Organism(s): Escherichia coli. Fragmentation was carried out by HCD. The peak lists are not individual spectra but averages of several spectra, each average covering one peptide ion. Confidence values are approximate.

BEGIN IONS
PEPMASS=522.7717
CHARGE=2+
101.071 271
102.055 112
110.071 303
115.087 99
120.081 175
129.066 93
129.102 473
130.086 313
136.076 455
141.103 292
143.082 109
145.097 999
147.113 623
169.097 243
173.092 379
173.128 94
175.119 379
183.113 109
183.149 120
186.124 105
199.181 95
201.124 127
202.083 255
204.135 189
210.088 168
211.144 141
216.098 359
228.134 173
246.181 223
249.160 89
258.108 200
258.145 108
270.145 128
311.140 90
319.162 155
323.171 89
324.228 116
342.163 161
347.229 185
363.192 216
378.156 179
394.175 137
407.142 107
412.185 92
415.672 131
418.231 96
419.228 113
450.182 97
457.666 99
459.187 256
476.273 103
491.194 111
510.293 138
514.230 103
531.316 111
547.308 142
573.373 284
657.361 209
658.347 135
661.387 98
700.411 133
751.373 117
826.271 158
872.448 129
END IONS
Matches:
#1 TASQFYTVK (firm, 99%)
Molecular formula: C48H73N11O15; Calculated monoisotopic mass: 1043.5288 Da; Share of listed intensity explained: 39%; Backbone bonds with an ion: 6 of 8; Residues whose order the peaks leave open: T1-A2, S3-Q4
Matched peaks: 101.071 (Imm-Q); 120.081 (Imm-F); 129.102 (y1-H2O); 130.086 (y1-NH3); 136.076 (Imm-Y); 145.097 (a2); 147.113 (y1); 173.092 (b2); 246.181 (y2); 347.229 (y3); 394.175 (internal FYT-H2O); 412.185 (internal FYT); 510.293 (y4); 657.361 (y5); 872.448 (y7)